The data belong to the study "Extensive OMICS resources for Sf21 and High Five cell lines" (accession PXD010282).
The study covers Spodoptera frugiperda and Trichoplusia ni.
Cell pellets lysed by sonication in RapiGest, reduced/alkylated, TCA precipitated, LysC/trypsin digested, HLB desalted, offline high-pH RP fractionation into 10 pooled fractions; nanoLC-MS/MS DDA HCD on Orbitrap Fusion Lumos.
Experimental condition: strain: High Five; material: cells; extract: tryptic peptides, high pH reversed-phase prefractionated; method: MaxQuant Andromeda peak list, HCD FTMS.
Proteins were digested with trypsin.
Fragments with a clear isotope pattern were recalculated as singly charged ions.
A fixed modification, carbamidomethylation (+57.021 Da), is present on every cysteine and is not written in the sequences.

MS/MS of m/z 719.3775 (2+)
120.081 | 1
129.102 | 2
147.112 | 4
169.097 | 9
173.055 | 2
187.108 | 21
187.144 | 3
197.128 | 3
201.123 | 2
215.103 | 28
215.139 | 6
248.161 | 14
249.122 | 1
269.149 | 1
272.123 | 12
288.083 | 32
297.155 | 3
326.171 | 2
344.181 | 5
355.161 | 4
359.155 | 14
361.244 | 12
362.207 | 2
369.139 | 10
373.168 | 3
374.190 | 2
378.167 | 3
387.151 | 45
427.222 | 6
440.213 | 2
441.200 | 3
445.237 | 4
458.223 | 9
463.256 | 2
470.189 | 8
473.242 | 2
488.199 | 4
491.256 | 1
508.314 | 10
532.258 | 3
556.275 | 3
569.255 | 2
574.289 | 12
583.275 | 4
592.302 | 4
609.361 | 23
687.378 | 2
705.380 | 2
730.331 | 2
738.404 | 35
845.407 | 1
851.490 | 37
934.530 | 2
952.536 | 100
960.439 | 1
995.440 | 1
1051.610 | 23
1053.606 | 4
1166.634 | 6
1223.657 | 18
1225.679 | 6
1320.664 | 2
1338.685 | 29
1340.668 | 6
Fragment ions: 120.081 = immonium F; 129.102 = y1-H2O; 147.112 = y1; 173.055 = DG internal; 187.108 = a2; 187.144 = TI-CO internal; 197.128 = TI-H2O internal; 201.123 = VT internal; 215.103 = b2; 215.139 = TI internal; 248.161 = y2; 249.122 = TF internal; 272.123 = b3; 288.083 = DGD internal; 326.171 = TIE-H2O internal; 344.181 = TIE internal; 359.155 = a4; 361.244 = y3; 362.207 = TFL internal; 369.139 = b4-H2O; 378.167 = ETF internal; 387.151 = b4; 463.256 = TFLT internal; 508.314 = y4; 569.255 = b6-H2O; 609.361 = y5; 738.404 = y6; 851.490 = y7; 934.530 = y8-H2O; 952.536 = y8; 1051.610 = y9; 1166.634 = y10; 1223.657 = y11; 1320.664 = y12-H2O; 1338.685 = y12
Proposed sequence: VDGDVTIETFLTK (confidence 0.99)
PTMs: none; Theoretical neutral mass: 1436.7399 Da; Share of listed intensity explained: 82%; Cleavages seen: 12 of 12; Protein: HECT-type E3 ubiquitin transferase (LOC113502173, A0A7E5WG54); Organism: Trichoplusia ni; Neutral mass: 1436.740 Da; Order not shown by the fragments: none